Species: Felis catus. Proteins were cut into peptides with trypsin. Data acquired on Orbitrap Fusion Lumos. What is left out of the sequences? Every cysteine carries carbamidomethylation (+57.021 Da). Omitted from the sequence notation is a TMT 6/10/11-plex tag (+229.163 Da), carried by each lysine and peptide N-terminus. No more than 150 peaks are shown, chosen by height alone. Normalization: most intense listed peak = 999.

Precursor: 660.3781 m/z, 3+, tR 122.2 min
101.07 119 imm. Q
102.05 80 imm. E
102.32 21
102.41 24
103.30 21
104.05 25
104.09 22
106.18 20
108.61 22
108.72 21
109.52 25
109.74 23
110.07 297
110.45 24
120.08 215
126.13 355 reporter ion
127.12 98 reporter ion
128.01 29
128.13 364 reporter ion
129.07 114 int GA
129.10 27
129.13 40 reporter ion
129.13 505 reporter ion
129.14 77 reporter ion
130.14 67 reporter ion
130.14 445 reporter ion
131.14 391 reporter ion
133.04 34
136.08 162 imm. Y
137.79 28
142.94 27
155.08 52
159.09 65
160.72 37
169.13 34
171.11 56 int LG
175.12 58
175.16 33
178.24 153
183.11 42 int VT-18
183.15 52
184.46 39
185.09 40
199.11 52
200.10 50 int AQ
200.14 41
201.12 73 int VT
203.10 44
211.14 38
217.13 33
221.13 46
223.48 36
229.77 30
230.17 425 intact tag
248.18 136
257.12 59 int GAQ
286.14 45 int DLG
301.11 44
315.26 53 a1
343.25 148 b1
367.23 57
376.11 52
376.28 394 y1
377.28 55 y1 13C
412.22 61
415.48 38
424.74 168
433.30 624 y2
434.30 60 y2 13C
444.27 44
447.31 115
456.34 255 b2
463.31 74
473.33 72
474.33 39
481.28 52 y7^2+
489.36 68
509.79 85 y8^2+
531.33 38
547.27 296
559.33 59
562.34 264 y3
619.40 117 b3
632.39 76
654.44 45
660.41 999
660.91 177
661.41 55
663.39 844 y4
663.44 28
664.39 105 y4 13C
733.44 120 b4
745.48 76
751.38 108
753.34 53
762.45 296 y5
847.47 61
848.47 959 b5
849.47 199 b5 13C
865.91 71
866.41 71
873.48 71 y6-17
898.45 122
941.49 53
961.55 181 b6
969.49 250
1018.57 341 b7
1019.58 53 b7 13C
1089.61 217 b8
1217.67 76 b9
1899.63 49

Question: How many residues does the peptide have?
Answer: 14 amino acid residues.

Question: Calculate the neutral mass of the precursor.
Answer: Computed: 1978.112 Da. Method: (m/z − 1.00728) × 3.

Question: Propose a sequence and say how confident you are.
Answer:
#1 ILYNDLGAQVTEGK | very strong, 99%

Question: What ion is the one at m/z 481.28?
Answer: At m/z 481.28 the ion is y7^2+, which denotes the last 7 residues (AQVTEGK), charge 2+.

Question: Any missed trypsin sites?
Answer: No missed cleavages.

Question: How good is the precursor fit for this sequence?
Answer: The error is -0.8 ppm, given a calculated m/z of 660.3786.

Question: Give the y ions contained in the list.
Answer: y1, y2, y3, y4, y5, y7 and y8.